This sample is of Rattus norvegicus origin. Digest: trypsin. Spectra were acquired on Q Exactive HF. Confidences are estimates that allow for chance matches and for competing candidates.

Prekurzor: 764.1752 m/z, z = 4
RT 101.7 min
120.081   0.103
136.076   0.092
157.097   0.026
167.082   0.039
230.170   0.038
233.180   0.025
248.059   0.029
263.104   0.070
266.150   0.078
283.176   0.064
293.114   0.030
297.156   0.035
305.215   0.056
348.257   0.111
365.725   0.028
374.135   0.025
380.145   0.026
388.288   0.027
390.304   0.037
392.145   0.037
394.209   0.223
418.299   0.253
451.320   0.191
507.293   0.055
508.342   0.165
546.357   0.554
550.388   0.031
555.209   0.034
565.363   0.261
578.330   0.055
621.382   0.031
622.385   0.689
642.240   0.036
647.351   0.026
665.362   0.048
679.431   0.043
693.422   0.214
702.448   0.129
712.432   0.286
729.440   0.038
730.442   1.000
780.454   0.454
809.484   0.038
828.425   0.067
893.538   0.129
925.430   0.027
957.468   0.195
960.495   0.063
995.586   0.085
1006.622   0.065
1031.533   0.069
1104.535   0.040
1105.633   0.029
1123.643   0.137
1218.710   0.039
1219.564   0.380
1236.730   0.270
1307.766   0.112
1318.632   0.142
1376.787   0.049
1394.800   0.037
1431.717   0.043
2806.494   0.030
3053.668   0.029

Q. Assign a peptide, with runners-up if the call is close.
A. (tmtpro)-IQPSPPAQLASYEFDVLISAGGGK(tmtpro)
Probability: 0.99
Runners-up: none found

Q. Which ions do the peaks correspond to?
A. 120.081: Imm-F, 136.076: Imm-Y, 263.104: internal FD, 266.150: internal PPA, 293.114: internal YE, 297.156: internal PAQ, 305.215: intact tag, 374.135: internal EFD-H2O, 380.145: internal SYE, 390.304: a1, 392.145: internal EFD, 394.209: internal PPAQ, 418.299: b1, 451.320: y1, 507.293: internal PPAQL, 508.342: y2, 546.357: b2, 555.209: internal YEFD, 565.363: y3, 578.330: internal PPAQLA, 622.385: y4, 693.422: y5, 702.448: a4, 712.432: b4-H2O, 730.442: b4, 780.454: y6, 809.484: b5-H2O, 893.538: y7, 995.586: b7, 1006.622: y8, 1105.633: b8-H2O, 1123.643: b8, 1218.710: b9-H2O, 1236.730: b9, 1307.766: b10, 1376.787: b11-H2O, 1394.800: b11, 3053.668: precursor

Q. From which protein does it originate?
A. [F-actin]-monooxygenase MICAL1 (Mical1, D3ZBP4), residues 198 to 221.

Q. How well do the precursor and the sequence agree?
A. Computed m/z 764.1755, giving -0.4 ppm error.

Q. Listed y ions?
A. y1, y2, y3, y4, y5, y6, y7 and y8.

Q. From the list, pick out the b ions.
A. b1, b2, b4, b7, b8, b9, b10 and b11.